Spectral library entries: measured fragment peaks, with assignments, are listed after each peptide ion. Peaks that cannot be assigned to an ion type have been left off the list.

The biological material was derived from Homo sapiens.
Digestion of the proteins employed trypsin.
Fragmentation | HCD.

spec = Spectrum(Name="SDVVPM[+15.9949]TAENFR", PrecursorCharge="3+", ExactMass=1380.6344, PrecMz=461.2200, mz_values=[120.082,158.094,175.073,175.121,187.110,203.068,215.105,245.098,284.128,302.139,305.164,322.190,328.135,346.146,401.206,419.209,433.698,436.235,459.230,482.227,491.231,498.261,547.269,565.279,636.316,719.354,737.366,820.401,866.391,884.405,917.458,963.445], intensity_values=[20.3,10.0,53.5,39.4,24.2,69.4,16.3,50.8,9.0,68.0,10.7,18.7,33.0,17.0,24.3,9.1,10.3,53.6,17.9,94.4,24.0,18.1,17.4,100.0,62.4,26.8,67.4,17.5,25.4,10.8,11.0,10.9], ann=["imm(F)","y1-17","a2","y1","int DV-28","b2","int DV","int PM[+15.9949]","b3-18","b3","y2-17","y2","int PM[+15.9949]T-18","int PM[+15.9949]T","b4","y3-17","y7-18^2","y3","y8-64^2","y8-18^2","y8^2","b5","y4-18","y4","y5","y6-18","y6","y7-64","y7-18","y7","y8-64","y8-18"])
Confidence in the match: confident

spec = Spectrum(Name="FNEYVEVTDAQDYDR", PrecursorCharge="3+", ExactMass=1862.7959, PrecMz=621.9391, mz_values=[120.081,136.076,158.093,173.128,175.119,183.113,189.087,199.073,201.124,211.107,217.081,226.083,229.118,235.144,244.093,245.093,251.103,262.119,263.141,279.098,290.146,339.647,374.133,374.173,389.145,391.164,392.179,407.157,453.210,506.226,537.199,551.211,554.226,568.237,653.294,678.284,679.269,696.296,765.313,767.333,782.339,882.359,983.406], intensity_values=[56.9,34.0,9.1,5.1,75.1,17.4,8.8,7.3,21.1,7.8,33.0,11.2,17.3,11.4,21.1,17.0,9.7,32.3,4.9,5.5,21.0,12.0,5.4,7.7,13.7,20.5,12.3,28.4,91.8,5.0,12.8,5.4,17.6,100.0,14.0,16.7,41.9,62.6,9.2,76.0,19.9,53.5,28.3], ann=["imm(F)","imm(Y)","y1-17","int VT-28","y1","int VT-18","int TD-28","int TD-18","int VT","int VE-18","int TD","int NE-18","int VE","int YV-28","int NE","b2-17","int DY-28","b2","int YV","int DY","y2","y5-18^2","b3-17","int EYV-18","int NEY-18","b3","int EYV","int NEY","y3","int NEYV","b4-17","y4-17","b4","y4","b5","y5-18","y5-17","y5","b6-17","y6","b6","y7","y8"])
Confidence in the match: confident

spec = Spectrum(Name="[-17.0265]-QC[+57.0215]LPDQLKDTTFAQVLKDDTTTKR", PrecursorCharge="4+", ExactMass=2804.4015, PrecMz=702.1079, mz_values=[101.071,120.081,175.119,213.087,244.073,272.069,341.145,357.157,385.154,432.247,454.230,482.755,539.297,606.072,688.380,721.383,761.915,762.414,775.406,775.743,807.759,812.440,836.408,845.447,964.502,984.524,1077.586], intensity_values=[9.2,30.0,19.6,9.6,21.4,100.0,26.5,10.7,13.6,6.7,12.0,7.6,8.0,12.4,14.8,9.4,13.0,14.0,8.9,15.7,89.4,9.4,18.1,12.0,12.0,14.8,13.1], ann=["imm(Q)","imm(F)","y1","int PD","a2","b2","int PDQ","a3","b3","int TTTK","int LPDQ","y8^2","y9^2","y21^4","y12^2","y6","y13^2","y13^2 iso1","y20^3","y20^3 iso1","y21^3","y14^2","y7","y22^3","y8","y17^2","y9"])
Confidence in the match: confident

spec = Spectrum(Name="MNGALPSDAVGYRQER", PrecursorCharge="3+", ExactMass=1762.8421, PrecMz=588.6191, mz_values=[104.053,129.065,172.071,175.118,218.095,229.063,243.107,246.090,285.100,286.084,300.118,303.110,304.158,346.153,356.138,356.191,357.120,371.154,374.148,489.757,547.270,582.947,590.788,630.307,630.799,639.312,695.853,731.371,731.870,759.882,791.379,808.389,816.902,890.449,1163.532,1260.583,1277.617], intensity_values=[21.0,1.5,3.4,7.6,1.4,4.8,9.4,9.3,2.9,2.2,2.2,12.1,1.4,2.8,1.9,2.2,6.9,1.7,4.7,22.4,2.3,1.9,4.3,2.0,6.9,100.0,28.8,6.1,6.2,38.6,6.0,4.8,17.6,1.5,1.5,2.0,1.2], ann=["imm(M)","int GA","int NG","y1","a2","b2-17","int NGA","b2","b3-18","b3-17","int PSD","b3","y2","a4","b4-18","int NGAL","b4-17","int PSDA","b4","y8^2","y9^2","precursor-17^3","y10^2","y11-18^2","y11-17^2","y11^2","y12^2","y13^2","y13^2 iso1","y14^2","y6-17","y15-17^2","y15^2","y7-17","y10-17","y11-17","y11"])
Confidence in the match: confident